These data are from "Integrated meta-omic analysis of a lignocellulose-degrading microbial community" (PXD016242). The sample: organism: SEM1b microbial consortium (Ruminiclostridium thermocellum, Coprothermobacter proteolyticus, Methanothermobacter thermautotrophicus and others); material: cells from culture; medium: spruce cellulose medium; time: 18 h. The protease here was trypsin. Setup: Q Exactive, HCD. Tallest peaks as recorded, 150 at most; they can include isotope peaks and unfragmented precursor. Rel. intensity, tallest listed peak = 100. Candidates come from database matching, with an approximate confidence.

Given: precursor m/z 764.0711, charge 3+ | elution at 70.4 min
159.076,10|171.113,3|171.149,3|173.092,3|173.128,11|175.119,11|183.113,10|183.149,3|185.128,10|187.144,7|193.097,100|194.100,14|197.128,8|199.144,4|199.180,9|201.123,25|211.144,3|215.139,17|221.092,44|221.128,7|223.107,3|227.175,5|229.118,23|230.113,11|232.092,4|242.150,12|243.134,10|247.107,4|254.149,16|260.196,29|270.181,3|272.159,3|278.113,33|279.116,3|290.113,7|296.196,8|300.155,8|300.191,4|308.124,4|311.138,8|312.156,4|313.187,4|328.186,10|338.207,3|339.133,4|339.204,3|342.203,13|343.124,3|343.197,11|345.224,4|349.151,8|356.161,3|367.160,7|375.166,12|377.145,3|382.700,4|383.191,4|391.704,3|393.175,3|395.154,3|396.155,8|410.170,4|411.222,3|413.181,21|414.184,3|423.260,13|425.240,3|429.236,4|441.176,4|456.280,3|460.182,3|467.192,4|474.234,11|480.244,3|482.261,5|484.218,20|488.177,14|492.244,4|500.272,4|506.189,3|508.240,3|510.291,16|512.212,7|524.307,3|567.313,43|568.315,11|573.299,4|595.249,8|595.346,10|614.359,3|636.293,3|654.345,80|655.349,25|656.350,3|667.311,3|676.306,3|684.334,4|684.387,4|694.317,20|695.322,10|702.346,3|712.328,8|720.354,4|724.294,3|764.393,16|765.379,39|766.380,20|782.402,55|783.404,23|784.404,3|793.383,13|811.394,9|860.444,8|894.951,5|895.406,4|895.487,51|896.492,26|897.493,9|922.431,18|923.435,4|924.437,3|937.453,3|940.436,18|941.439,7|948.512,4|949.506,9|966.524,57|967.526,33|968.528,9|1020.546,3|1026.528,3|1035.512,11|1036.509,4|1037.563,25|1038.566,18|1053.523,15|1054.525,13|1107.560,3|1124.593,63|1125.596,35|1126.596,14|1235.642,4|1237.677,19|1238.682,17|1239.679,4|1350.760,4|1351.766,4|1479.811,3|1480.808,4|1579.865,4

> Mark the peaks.
internal-SA = 159.076 | internal-VV-CO = 171.149 | internal-AT = 173.092 | internal-TV-CO = 173.128 | internal-TV-H2O = 183.113 | internal-AL = 185.128 | a2 = 193.097 | a2 M+1 = 194.100 | internal-VV = 199.144 | internal-IL-CO = 199.180 | internal-TV = 201.123 | internal-EI-CO = 215.139 | b2 = 221.092 | internal-IL = 227.175 | internal-VE = 229.118 | internal-SAA = 230.113 | internal-SGS = 232.092 | internal-LQ = 242.150 | internal-EI = 243.134 | internal-ATV-H2O = 254.149 | y2 = 260.196 | internal-ATV = 272.159 | b3 = 278.113 | b3 M+1 = 279.116 | internal-GSY-H2O = 290.113 | internal-TVV = 300.191 | internal-GSY = 308.124 | internal-ALQ = 313.187 | internal-VVE = 328.186 | internal-VEI = 342.203 | internal-LSAA = 343.197 | y7-H2O^2 = 382.700 | y7-NH3^2 = 383.191 | y7^2 = 391.704 | internal-GYAT = 393.175 | internal-SGSY = 395.154 | a4 = 413.181 | a4 M+1 = 414.184 | y3 = 423.260 | internal-TVVE = 429.236 | b4 = 441.176 | a5 = 484.218 | y4 = 510.291 | b5 = 512.212 | y5 = 567.313 | y5 M+1 = 568.315 | b6-H2O = 595.249 | y6 = 654.345 | y6 M+1 = 655.349 | y6 M+2 = 656.350 | a7 = 684.334 | b7-H2O = 694.317 | b7-H2O M+1 = 695.322 | b7 = 712.328 | y7 = 782.402 | a8 = 783.404 | a8 M+1 = 784.404 | b8-H2O = 793.383 | b8 = 811.394 | y8 = 895.487 | y8 M+1 = 896.492 | y8 M+2 = 897.493 | b9-H2O = 922.431 | b9-H2O M+1 = 923.435 | b9-H2O M+2 = 924.437 | b9 = 940.436 | b9 M+1 = 941.439 | y9-H2O = 948.512 | y9 = 966.524 | y9 M+1 = 967.526 | y9 M+2 = 968.528 | b10-H2O = 1035.512 | b10-H2O M+1 = 1036.509 | y10 = 1037.563 | y10 M+1 = 1038.566 | b10 = 1053.523 | b10 M+1 = 1054.525 | y11-NH3 = 1107.560 | y11 = 1124.593 | y11 M+1 = 1125.596 | y11 M+2 = 1126.596 | y12 = 1237.677 | y12 M+1 = 1238.682 | y12 M+2 = 1239.679 | y13 = 1350.760 | y13 M+1 = 1351.766 | y14 = 1479.811 | y14 M+1 = 1480.808

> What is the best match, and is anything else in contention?
1. GYGYATVVEILSAALQSGSYLK - very high

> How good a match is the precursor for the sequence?
Taking 764.0704 as the calculated m/z, the error equals +1.0 ppm.

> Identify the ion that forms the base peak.
The ion a2 gives the peak at m/z 193.097; it corresponds to the first 2 residues (GY), charge 1+, minus CO.

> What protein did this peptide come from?
Malate dehydrogenase Mdh (mdh, L7VTK5, Thermoclostridium stercorarium), residues 246 to 267.

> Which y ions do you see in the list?
y2, y3, y4, y5, y6, y7, y8, y9, y10, y11, y12, y13 and y14.